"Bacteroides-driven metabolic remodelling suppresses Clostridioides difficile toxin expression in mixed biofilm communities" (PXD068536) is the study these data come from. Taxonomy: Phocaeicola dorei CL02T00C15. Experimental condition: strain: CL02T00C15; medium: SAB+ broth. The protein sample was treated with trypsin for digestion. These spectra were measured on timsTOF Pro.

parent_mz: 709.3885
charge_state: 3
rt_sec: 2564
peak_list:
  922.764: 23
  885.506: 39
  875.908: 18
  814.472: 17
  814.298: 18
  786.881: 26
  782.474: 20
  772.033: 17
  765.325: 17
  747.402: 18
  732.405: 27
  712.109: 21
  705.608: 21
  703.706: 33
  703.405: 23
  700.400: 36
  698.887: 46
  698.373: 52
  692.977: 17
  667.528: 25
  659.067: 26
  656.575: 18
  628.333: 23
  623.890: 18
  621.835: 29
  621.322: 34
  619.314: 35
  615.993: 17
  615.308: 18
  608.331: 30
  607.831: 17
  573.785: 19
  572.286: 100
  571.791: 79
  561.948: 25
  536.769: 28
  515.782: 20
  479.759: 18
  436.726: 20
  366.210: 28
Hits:
* HVFPHLPENAVADTLPVAAK - possible
Observed mass: 2125.144 Da
Matched peaks: 814.47 y8+; 885.51 y9+; 698.37 y14++; 366.21 b6++; 571.79 b10++; 621.32 b11++; 703.71 precursor-NH3+++